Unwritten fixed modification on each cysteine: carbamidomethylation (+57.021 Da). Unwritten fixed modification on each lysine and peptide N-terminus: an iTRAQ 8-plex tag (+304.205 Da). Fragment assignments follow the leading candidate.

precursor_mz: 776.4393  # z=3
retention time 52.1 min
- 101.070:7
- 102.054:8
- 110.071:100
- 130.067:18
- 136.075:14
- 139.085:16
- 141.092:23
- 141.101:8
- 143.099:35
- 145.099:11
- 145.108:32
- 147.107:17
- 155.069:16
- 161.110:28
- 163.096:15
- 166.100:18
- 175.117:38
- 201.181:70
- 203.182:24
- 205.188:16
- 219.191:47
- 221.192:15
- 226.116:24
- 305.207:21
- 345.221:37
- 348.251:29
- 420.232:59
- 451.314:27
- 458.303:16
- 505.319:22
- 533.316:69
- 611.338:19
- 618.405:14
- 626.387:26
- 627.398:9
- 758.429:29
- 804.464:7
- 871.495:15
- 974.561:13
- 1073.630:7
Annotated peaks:
451.314,y1+
611.338,y2+
505.319,b2+
618.405,b3+
804.464,b5+
974.561,b7+
1073.630,b8+
101.070,imm(Q)
110.071,imm(H)
305.207,tag ion
Best candidate: SLIADGLVHGIHQACK
Match confidence: 0.90
Modified residues: only the fixed ones | Chemical formula: C88[13C]14H171N29[15N]2O28S | Matched intensity: 23% | Bond coverage: 7 of 15 | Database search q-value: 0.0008 | Precursor neutral mass: 2326.296 Da | Order taken from the database: S1-L2, A4-D5, G6-L7, H9-A14

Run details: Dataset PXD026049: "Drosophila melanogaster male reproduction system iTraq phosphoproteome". The sample was taken from Drosophila melanogaster. The study asks how Wolbachia (wMel) infection changes the phosphoproteome of the male reproductive system of Drosophila melanogaster, in relation to spermatogenesis. Male reproductive systems from Wolbachia-infected flies and uninfected (Wolbachia-free) flies were compared in three biological replicates each using iTRAQ labelling and phosphopeptide enrichment. Recorded for this sample: material: male reproductive system (testis, accessory gland, ejaculatory duct, ejaculatory bulb); extract: TiO2 phosphopeptide enrichment; mixed conditions: Wolbachia wMel-infected and uninfected males, 3 replicates each. Proteolytic enzyme: trypsin. The measurements used Q Exactive HF as the mass spectrometer and HCD for fragmentation.